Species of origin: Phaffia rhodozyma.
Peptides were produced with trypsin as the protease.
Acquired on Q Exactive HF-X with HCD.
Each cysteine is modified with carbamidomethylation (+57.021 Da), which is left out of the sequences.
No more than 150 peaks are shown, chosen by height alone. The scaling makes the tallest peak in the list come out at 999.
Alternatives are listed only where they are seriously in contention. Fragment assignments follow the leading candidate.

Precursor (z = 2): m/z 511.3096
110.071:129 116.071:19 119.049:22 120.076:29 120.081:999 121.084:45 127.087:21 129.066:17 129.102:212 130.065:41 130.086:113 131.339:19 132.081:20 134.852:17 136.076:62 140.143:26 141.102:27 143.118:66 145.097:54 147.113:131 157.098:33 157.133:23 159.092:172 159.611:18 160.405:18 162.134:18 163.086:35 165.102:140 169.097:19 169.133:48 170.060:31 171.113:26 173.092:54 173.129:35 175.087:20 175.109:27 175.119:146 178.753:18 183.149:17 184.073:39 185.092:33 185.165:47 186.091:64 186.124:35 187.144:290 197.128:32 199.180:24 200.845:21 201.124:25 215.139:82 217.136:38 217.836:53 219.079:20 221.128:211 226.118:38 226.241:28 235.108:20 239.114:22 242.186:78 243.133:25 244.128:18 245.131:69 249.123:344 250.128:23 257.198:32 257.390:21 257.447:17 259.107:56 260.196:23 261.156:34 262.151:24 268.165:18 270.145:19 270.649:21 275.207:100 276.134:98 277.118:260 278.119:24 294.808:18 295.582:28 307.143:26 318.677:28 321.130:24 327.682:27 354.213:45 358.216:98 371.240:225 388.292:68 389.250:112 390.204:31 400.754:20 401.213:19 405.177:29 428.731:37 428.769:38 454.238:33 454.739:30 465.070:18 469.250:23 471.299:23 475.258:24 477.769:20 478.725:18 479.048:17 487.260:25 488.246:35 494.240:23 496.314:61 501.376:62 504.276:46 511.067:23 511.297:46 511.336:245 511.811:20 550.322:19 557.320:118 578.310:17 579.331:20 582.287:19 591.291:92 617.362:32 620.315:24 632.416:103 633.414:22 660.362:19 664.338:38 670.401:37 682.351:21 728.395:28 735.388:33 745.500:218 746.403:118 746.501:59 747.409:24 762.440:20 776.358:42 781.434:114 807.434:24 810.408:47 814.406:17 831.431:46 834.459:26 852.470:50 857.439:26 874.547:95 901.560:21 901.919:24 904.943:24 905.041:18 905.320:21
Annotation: y1 (147.113) | y2 (275.207) | y3 (388.292) | y4 (501.376) | y5 (632.416) | y6 (745.500) | y7 (874.547) | b2 (277.118) | b3 (390.204) | y1-H2O (129.102) | y1-NH3 (130.086) | y2-H2O (257.198) | y7-H2O++ (428.769) | b2-H2O (259.107) | a2 (249.123) | int(LMI) (358.216) | int(LMIL) (471.299) | int(ELMI) (487.260) | immonium F (120.081) | immonium F isotope (121.084) | a2 isotope (250.128) | b2 isotope (278.119) | y5 isotope (633.414) | y6 isotope (746.501)
Assignment: FELMILKK, very strong
Modified residues: none
Formula: C49H84N10O11S
Calculated monoisotopic mass: 1020.6042 Da
Precursor mass error: +0.5 ppm
Share of listed intensity explained: 36%
Backbone bonds with an ion: 7 of 7
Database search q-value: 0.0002
Source protein: Ribosomal protein (A0A0F7SLH7)
Position in protein: 132-139
Precursor neutral mass: 1020.605 Da
Stretches of unproven order: none